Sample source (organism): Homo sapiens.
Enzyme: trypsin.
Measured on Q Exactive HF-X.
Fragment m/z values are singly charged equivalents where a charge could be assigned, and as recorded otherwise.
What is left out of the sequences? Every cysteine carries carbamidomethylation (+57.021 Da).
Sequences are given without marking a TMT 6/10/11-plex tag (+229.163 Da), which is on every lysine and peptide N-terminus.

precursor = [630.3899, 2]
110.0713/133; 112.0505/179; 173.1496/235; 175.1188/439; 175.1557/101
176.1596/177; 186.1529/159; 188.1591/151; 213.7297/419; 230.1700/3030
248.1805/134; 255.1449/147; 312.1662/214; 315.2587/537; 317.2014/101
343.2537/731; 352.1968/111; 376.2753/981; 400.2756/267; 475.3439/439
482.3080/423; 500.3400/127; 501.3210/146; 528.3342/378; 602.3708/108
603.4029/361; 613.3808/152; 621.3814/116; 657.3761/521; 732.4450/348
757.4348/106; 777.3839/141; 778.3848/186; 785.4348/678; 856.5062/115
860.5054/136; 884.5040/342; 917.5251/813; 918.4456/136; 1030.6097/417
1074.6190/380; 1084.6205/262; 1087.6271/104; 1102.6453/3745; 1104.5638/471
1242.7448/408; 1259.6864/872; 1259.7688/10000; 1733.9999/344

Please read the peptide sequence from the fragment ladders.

Converting the precursor at m/z 630.3899 (2+) to neutral mass gives 1258.765 Da.

y ions read from the C-terminal end; the starting point is water plus a proton (19.018):
y1 376.2753: +357.2575 = K(+229.16)
y2 475.3439: +99.0686 = V
y3 603.4029: +128.0590 = Q
y4 732.4450: +129.0421 = E
y5 860.5054: +128.0604 = Q
y6 917.5251: +57.0197 = G
From the end of the y ladder to the whole peptide (MH+): 342.25 = L/I with the terminal +229.16

b series, reading in from the N-terminus, initial value a proton (1.007):
b1 343.2537: +342.2464 = L/I with the terminal +229.16
b2 400.2756: +57.0219 = G
b3 528.3342: +128.0586 = Q
b4 657.3761: +129.0419 = E
b5 785.4348: +128.0587 = Q
b6 884.5040: +99.0692 = V
Remainder from the last b ion to MH+ minus water: 357.26 = K(+229.16)

Calculated mass 1258.765 Da; matched peptide LGQEQVK. These steps cannot tell L from I.

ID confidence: 99%
Peak annotations:
  230.1700 intact tag
  315.2587 a1
  343.2537 b1
  376.2753 y1
  400.2756 b2
  475.3439 y2
  500.3400 a3
  528.3342 b3
  603.4029 y3
  621.3814 parent-H2O++
  657.3761 b4
  732.4450 y4
  757.4348 a5
  785.4348 b5
  856.5062 a6
  860.5054 y5
  884.5040 b6
  917.5251 y6
  1259.7688 parent